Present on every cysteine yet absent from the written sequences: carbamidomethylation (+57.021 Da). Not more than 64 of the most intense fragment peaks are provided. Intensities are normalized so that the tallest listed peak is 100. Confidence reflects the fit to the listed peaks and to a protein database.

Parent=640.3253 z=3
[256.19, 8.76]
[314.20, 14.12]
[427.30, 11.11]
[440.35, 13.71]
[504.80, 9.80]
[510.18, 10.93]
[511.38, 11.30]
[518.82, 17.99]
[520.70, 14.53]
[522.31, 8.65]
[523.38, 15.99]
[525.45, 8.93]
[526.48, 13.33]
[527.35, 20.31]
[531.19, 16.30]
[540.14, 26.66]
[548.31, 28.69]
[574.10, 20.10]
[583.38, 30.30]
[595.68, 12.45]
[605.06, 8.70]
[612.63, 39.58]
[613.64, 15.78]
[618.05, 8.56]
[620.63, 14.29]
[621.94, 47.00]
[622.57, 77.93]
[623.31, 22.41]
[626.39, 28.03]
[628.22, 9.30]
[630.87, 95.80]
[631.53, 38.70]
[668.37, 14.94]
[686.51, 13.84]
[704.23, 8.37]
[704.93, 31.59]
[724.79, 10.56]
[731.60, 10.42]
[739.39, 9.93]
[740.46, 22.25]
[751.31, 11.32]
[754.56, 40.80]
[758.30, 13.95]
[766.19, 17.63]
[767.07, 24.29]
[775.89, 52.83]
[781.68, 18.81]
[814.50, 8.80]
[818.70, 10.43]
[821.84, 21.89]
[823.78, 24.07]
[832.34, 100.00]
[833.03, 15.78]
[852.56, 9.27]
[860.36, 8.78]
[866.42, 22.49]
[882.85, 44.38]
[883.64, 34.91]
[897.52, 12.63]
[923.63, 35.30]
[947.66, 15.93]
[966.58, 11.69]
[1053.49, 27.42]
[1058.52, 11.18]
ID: HINSGELDGLENEAAITK(+8) [99%]
Formula: C74[13C]6H131N21[15N]2O31
Mass error: +0.9 ppm
Bond coverage: 8 of 17
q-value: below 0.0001
From protein: Leucine--tRNA ligase (leuS, A6QHU1)
Position in protein: 377-394
Observed mass: 1917.954 Da
Peaks accounted for: 832.34 is b16++; 775.89 is b15++; 882.85 is b17++ or y17-H2O++; 754.56 is y7; 631.53 is b12-H2O++; 923.63 is b9; 704.93 is b13++; 583.38 is b11++; 1053.49 is y10; 740.46 is b14++; 527.35 is y10++; 440.35 is y4; 751.31 is b7; 511.38 is y5; 256.19 is y2

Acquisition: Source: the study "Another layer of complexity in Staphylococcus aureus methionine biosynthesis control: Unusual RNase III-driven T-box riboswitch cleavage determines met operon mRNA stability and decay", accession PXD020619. Biological source: Staphylococcus aureus subsp. aureus str. Newman. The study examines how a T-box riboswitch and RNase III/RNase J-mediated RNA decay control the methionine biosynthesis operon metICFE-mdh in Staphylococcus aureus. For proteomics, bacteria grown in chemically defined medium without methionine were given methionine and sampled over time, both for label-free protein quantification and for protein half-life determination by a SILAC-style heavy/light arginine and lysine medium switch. Digestion was done with trypsin. MS2 fragmentation method: CID. The fragment scans are low resolution (about ±0.5 m/z).